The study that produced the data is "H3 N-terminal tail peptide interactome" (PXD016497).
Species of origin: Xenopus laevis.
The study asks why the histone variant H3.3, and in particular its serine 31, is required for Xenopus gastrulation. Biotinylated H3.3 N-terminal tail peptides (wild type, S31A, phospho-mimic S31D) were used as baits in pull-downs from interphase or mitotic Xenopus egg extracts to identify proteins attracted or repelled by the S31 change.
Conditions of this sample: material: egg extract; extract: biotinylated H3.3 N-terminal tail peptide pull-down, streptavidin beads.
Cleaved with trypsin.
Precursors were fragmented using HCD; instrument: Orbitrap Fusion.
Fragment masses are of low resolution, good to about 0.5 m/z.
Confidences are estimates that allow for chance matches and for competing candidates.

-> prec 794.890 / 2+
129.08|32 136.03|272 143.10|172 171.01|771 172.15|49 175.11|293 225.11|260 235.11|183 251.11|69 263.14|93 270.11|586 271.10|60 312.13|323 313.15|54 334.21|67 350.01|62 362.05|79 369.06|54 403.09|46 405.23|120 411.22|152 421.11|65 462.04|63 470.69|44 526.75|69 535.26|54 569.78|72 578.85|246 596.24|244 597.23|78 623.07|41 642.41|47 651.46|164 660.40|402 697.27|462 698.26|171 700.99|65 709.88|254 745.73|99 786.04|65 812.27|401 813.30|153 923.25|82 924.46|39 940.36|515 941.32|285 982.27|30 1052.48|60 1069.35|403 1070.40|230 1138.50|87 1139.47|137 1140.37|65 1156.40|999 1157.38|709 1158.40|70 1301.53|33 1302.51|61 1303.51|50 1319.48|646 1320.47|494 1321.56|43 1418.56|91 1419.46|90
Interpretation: VAVYSEQDTGQVHR
Chance of being right: 99%
Modifications: none; Chemical formula: C67H105N21O24; Share of listed intensity explained: 85%; Bond coverage: 12 of 13; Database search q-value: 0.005; Species: Xenopus laevis; Precursor neutral mass: 1587.765 Da
Fragment assignments: 136.03 immonium Y; 143.10 a2; 171.01 b2; 175.11 y1; 270.11 b3; 312.13 y2; 405.23 a4; 411.22 y3; 470.69 y8++; 535.26 y9++; 569.78 y10-H2O++; 578.85 y10++; 596.24 y5; 597.23 y5 M+1; 660.40 y11++; 697.27 y6; 698.26 y6 M+1; 709.88 y12++; 745.73 y13++; 812.27 y7; 813.30 y7 M+1; 923.25 y8-NH3; 940.36 y8; 941.32 y8 M+1; 1052.48 y9-NH3; 1069.35 y9; 1070.40 y9 M+1; 1138.50 y10-H2O; 1139.47 y10-NH3; 1140.37 y10-NH3 M+1; 1156.40 y10; 1157.38 y10 M+1; 1301.53 y11-H2O; 1302.51 y11-NH3; 1303.51 y11-NH3 M+1; 1319.48 y11; 1320.47 y11 M+1; 1418.56 y12; 1419.46 y12 M+1